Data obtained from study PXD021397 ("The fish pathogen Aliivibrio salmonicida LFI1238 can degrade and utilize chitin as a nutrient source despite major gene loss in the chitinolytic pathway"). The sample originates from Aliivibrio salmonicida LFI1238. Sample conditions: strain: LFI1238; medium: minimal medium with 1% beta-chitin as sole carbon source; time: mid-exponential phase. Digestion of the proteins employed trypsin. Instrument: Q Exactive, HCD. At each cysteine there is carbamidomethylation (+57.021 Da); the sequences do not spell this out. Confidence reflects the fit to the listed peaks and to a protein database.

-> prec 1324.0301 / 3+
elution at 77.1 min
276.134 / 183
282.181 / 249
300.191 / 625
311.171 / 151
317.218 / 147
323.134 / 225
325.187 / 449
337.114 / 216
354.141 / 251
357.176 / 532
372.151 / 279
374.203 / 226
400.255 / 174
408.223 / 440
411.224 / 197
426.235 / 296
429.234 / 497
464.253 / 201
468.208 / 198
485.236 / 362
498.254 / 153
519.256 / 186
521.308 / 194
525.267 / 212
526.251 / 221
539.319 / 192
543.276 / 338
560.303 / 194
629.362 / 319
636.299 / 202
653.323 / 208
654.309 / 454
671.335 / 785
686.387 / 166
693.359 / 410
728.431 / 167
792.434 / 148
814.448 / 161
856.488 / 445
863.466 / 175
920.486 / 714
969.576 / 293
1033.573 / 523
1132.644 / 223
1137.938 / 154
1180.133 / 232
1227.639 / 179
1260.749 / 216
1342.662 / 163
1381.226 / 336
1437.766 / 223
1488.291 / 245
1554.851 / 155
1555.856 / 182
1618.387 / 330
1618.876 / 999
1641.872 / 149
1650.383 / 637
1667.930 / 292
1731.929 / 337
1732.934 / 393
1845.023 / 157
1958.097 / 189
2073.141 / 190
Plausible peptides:
* SVLENQPNLTLFQQAVDDLIIENDKVIGAVTQM[Oxidation]GLK (confidence 99%)
Chemical formula: C174H289N45O58S; Theoretical neutral mass: 3969.0769 Da; Cleavages seen: 19 of 35; Protein: tRNA uridine 5-carboxymethylaminomethyl modification enzyme MnmG (mnmG, B6EHU8); Stretches of unproven order: S1-L3, P7-L9, F12-D17, I21-K25, T31-Q32, G34-K36
Peak assignments: 317.218 [y3], 464.253 [y4], 693.359 [y6], 792.434 [y7], 863.466 [y8], 920.486 [y9], 1033.573 [y10], 1132.644 [y11], 1731.929 [y16], 1845.023 [y17], 1958.097 [y18], 2073.141 [y19], 1381.226 [y25++], 1437.766 [y26++], 1488.291 [y27++], 1650.383 [y30++], 300.191 [b3], 429.234 [b4], 543.276 [b5], 671.335 [b6], 400.255 [y4-CH4SO], 629.362 [y6-CH4SO], 728.431 [y7-CH4SO], 856.488 [y9-CH4SO], 969.576 [y10-CH4SO], 1554.851 [y15-CH4SO], 1667.930 [y16-CH4SO], 1618.387 [y30-CH4SO++], 1641.872 [y30-NH3++], 282.181 [b3-H2O], 411.224 [b4-H2O], 525.267 [b5-H2O], 526.251 [b5-NH3], 653.323 [b6-H2O], 654.309 [b6-NH3], 276.134 [FQ internal], 325.187 [PNL internal], 354.141 [ENQ-H2O internal], 357.176 [LEN internal], 372.151 [ENQ internal], 426.235 [PNLT internal], 485.236 [LENQ internal], 539.319 [PNLTL internal], 686.387 [PNLTLF internal], 1555.856 [y15-CH4SO M+1], 1618.876 [y30-CH4SO++ M+1], 1732.934 [y16 M+1]